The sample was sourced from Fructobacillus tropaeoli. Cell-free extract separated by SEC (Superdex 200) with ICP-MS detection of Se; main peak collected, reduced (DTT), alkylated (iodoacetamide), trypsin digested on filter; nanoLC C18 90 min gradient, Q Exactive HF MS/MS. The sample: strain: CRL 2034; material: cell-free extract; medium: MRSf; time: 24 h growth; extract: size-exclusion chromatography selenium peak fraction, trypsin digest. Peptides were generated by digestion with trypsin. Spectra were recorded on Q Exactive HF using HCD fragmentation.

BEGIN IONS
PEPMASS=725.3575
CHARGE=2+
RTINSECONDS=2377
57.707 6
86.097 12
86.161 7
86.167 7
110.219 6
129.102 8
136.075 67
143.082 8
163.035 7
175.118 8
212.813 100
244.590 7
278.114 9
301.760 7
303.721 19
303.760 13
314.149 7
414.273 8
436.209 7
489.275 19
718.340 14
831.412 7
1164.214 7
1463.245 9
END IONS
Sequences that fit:
- AAYNQAINDTAAAR [0.90]
Elemental formula: C60H96N20O22 | Calculated monoisotopic mass: 1448.7008 Da | Precursor mass error: -0.2 ppm | Intensity explained: 35% | Cleavages seen: 4 of 13
Annotated peaks: imm Y = 136.075, y5 = 489.275, y7 = 718.340, imm L/I = 86.097, b2 = 143.082, y1 = 175.118